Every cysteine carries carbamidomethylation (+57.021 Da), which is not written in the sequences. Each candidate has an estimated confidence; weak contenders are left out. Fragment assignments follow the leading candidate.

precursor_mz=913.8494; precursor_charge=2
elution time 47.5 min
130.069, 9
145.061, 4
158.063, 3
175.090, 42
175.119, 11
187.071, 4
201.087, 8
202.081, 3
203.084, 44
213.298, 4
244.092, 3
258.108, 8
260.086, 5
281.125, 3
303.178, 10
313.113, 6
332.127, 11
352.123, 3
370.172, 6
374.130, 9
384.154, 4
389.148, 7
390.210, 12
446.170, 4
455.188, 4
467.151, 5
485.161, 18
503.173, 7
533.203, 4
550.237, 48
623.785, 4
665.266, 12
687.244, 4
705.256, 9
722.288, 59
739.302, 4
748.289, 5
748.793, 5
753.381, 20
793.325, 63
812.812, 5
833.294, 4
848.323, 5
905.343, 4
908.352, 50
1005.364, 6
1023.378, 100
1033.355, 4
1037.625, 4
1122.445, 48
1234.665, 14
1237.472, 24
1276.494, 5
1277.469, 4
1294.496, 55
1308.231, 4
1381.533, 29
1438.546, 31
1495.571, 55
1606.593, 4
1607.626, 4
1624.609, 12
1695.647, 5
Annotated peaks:
- y1 +R, 175.119
- y3 +GA, 303.178
- y4 +S, 390.210
- y5 +C, 550.237
- y6 +D, 665.266
- y7 +G, 722.288
- y8 +A, 793.325
- y9 +D, 908.352
- y10 +D, 1023.378
- y11 +V, 1122.445
- y12 +D, 1237.472
- y13 +G, 1294.496
- y14 +S, 1381.533
- y15 +G, 1438.546
- y16 +G, 1495.571
- y16²⁺, 748.289
- y17 +E, 1624.609
- y17²⁺, 812.812
- y18 +A, 1695.647
- y18²⁺, 848.323
- b2 +MA, 203.084
- b3 +E, 332.127
- b4 +G, 389.148
- b5 +G, 446.170
- b6 +S, 533.203
- b8 +GD, 705.256
- y10-H2O, 1005.364
- y13-H2O, 1276.494
- y17-H2O, 1606.593
- b8-H2O, 687.244
- a2, 175.090
- prec-NH3²⁺, 905.343
- int GS, 145.061
- int EG, 187.071
- int AE, 201.087
- int GGS, 202.081
- int EGG, 244.092
- int AEG, 258.108
- int SGD, 260.086
- y16²⁺ M+1, 748.793
Proposed peptide: MAEGGSGDVDDAGDCSGAR 0.99
Modified residues: only the fixed ones
Elemental formula: C67H107N23O33S2
Explained intensity: 85%
Cleavages seen: 17 of 18
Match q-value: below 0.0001
Observed mass: 1825.684 Da

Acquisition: Species listed for the study: Homo sapiens and Mus musculus. The protein sample was treated with trypsin for digestion. Spectra were acquired on Q Exactive.